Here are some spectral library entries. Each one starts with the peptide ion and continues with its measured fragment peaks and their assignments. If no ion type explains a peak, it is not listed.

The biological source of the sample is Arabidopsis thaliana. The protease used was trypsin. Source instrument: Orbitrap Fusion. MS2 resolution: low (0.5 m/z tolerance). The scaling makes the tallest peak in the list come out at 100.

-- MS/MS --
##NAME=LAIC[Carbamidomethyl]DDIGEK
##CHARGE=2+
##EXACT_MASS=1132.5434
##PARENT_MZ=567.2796
#mz	int	annotation
129.13	17	y1-H2O
147.00	10	y1
157.10	33	a2
185.13	31	b2
276.10	7	y2
333.16	19	y3
440.27	4	b4-H2O
446.26	26	y4
447.29	6	y4 iso1
458.25	5	b4
475.30	14	y8++
543.27	5	y5-H2O
558.29	9	parent-H2O++
561.25	13	y5
562.15	4	y5 iso1
676.31	30	y6
677.44	7	y6 iso1
836.37	100	y7
837.33	42	y7 iso1
931.44	8	y8-H2O
932.63	5	y8-H2O iso1
949.40	52	y8
950.41	20	y8 iso1
1020.47	31	y9
1021.51	15	y9 iso1
Probability correct: 99%